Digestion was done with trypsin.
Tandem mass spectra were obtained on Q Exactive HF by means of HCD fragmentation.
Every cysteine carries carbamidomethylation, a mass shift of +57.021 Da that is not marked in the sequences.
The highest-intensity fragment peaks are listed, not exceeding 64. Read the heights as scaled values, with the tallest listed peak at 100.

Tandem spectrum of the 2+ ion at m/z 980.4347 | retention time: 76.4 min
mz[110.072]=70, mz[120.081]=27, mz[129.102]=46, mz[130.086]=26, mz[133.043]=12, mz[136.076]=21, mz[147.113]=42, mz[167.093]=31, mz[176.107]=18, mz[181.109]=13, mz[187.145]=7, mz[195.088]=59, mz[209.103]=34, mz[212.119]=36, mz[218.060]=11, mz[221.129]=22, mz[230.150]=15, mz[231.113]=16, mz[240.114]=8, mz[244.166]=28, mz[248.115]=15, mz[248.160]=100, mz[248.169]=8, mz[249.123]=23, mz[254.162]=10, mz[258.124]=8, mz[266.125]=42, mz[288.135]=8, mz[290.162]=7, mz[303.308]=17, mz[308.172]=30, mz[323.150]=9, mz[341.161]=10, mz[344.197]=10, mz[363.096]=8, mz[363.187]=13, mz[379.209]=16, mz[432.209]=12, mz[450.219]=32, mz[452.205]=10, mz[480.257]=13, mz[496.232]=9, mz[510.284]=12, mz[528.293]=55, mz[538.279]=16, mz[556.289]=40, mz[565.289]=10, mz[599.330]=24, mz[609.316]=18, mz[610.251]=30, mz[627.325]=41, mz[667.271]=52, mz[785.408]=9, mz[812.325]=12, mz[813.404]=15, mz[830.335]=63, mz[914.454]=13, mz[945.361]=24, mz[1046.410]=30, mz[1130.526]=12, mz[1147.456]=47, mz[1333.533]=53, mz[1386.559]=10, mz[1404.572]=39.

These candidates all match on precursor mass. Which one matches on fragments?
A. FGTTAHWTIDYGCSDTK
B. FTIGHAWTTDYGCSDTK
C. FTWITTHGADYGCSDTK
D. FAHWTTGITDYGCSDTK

Result: B, FTIGHAWTTDYGCSDTK. Matched ions (b and y): 9 for A, 18 for B, 10 for C and 11 for D.

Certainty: confident
Peak identities:
| m/z | ion |
|---|---|
| 248.16 | y2 |
| 110.07 | H immonium |
| 830.34 | y7 |
| 195.09 | int(GH) |
| 528.29 | a5 |
| 1333.53 | y11 |
| 667.27 | y6 |
| 1147.46 | y10 |
| 129.10 | y1-H2O |
| 147.11 | y1 |
| 266.13 | int(GHA) |
| 627.33 | b6 |
| 556.29 | b5 |
| 1404.57 | y12 |
| 209.10 | int(HA) |
| 450.22 | y4 |
| 167.09 | int(GH-CO) |
| 1046.41 | y9 |
| 308.17 | int(IGH) |
| 610.25 | y5 |
| 120.08 | F immonium |
| 130.09 | y1-NH3 |
| 945.36 | y8 |
| 599.33 | a6 |
| 249.12 | b2 |
| 221.13 | a2 |
| 136.08 | Y immonium |
| 609.32 | b6-H2O |
| 538.28 | b5-H2O |
| 231.11 | b2-H2O |
| 379.21 | int(IGHA) |
| 230.15 | y2-H2O |
| 813.40 | b7 |
| 181.11 | int(HA-CO) |
| 363.19 | y3 |
| 914.45 | b8 |
| 1130.53 | b10 |
| 812.33 | y7-H2O |
| 432.21 | y4-H2O |
| 133.04 | C(cam) immonium |
| 218.06 | int(GC) |
| 452.21 | int(GHAW) |
| 344.20 | b3-H2O |
| 1386.56 | y12-H2O |
| 785.41 | a7 |
| 496.23 | int(HAWT) |
| 363.10 | int(CSD) |
| 288.14 | int(WT) |
| 258.12 | int(AW) |